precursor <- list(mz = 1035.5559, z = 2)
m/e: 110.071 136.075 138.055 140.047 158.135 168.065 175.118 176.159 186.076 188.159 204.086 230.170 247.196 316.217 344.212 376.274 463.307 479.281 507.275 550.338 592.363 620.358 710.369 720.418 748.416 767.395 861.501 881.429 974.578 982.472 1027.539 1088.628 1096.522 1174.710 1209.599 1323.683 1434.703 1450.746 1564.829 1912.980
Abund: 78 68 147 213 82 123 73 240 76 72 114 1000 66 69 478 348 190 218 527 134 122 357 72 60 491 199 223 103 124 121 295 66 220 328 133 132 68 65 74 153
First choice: [TMT6plex]-NYIQLINTNGC[Carbamidomethyl]SSK[TMT6plex] - near certain
Modified residues: a TMT 6/10/11-plex tag on the N-terminus, carbamidomethylation on C11 and a TMT 6/10/11-plex tag on K14 | Theoretical neutral mass: 2069.0981 Da | Precursor error: -0.4 ppm | Protein: Metalloendopeptidase (NEMVEDRAFT_v1g92160, A7RSV1) | Position in protein: 60-73 | Measured neutral mass: 2069.097 Da | Order taken from the database: none
Ion assignments:
- tag ion, 230.170
- b2+, 507.275
- b4+, 748.416
- b1+, 344.212
- b3+, 620.358
- y1+, 376.274
- b5+, 861.501
- y8+, 1096.522
- a2+, 479.281
- y5+, 767.395
- y2+, 463.307
- y3+, 550.338
- y9+, 1209.599
- b6+, 974.578
- a3+, 592.363
- y7+, 982.472
- y6+, 881.429
- y4+, 710.369
- a1+, 316.217
- Imm-Y, 136.075
- b7+, 1088.628
- y11+, 1450.746
- a4+, 720.418

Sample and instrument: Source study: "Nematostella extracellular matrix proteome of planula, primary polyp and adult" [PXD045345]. The sample originates from Nematostella vectensis. Sample conditions: material: decellularized mesoglea (extracellular matrix). Proteolysis: trypsin. The measurements were made on Q Exactive.